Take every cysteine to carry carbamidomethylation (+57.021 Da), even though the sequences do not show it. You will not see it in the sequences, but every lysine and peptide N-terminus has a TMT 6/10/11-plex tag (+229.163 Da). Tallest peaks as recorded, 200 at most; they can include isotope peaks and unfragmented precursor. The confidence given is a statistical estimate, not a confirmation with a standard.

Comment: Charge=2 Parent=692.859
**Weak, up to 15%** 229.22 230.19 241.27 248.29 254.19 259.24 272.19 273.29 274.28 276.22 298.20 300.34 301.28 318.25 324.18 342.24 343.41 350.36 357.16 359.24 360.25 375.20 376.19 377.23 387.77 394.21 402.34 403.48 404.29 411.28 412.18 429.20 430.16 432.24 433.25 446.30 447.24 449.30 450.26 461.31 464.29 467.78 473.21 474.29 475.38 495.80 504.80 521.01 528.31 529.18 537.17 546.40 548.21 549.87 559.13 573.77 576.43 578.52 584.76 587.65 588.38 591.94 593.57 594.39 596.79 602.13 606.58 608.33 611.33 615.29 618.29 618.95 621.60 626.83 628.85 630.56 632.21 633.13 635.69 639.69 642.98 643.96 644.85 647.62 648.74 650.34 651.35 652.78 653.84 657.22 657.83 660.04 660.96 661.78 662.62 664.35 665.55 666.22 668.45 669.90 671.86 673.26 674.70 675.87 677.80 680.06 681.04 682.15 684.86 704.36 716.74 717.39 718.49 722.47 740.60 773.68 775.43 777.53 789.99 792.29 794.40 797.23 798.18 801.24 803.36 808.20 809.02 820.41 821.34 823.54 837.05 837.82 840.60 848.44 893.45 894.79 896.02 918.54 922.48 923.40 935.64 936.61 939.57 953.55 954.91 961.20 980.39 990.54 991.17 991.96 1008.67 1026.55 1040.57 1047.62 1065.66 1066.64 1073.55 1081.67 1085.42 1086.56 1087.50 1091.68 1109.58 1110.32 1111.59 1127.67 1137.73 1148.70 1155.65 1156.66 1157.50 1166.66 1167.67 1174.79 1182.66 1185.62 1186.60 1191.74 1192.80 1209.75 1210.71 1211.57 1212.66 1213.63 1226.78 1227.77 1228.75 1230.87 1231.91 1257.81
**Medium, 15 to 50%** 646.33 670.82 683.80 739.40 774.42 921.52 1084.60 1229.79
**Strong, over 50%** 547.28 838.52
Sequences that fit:
1. AMDVAGFSTTR 99%
Molecular formula: C56[13C]4H98N15[15N]O19S | Calculated mass: 1383.7019 Da | Share of listed intensity explained: 62% | Protein's organism: Paratrimastix pyriformis | Precursor neutral mass: 1383.703 Da | Order not shown by the fragments: none
Peak annotations: 259.24 = y2-NH3 | 273.29 = a1 | 301.28 = b1 | 359.24 = y3-H2O | 404.29 = a2 | 432.24 = b2 | 433.25 = b2 isotope | 447.24 = y4-NH3 | 464.29 = y4 | 547.28 = b3 | 548.21 = b3 isotope | 611.33 = y5 | 646.33 = b4 | 651.35 = y6-NH3 | 668.45 = y6 | 683.80 = precursor-H2O++ | 717.39 = b5 | 718.49 = b5 isotope | 739.40 = y7 | 740.60 = y7 isotope | 774.42 = b6 | 775.43 = b6 isotope | 820.41 = y8-H2O | 821.34 = y8-H2O isotope | 838.52 = y8 | 921.52 = b7 | 922.48 = b7 isotope | 935.64 = y9-H2O | 936.61 = y9-H2O isotope | 953.55 = y9 | 990.54 = b8-H2O | 1008.67 = b8 | 1084.60 = y10 | 1085.42 = y10 isotope | 1091.68 = b9-H2O | 1109.58 = b9 | 1210.71 = b10 | 1211.57 = b10 isotope

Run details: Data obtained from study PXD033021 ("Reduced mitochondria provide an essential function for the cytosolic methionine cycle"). The biological source of the sample is Paratrimastix pyriformis. The sample: material: cells; tmt channels: differential centrifugation subcellular fractions (LOPIT). The proteins had been digested by trypsin. Which instrument and fragmentation? Orbitrap Fusion and CID. Expect fragment mass errors of up to 0.5 m/z.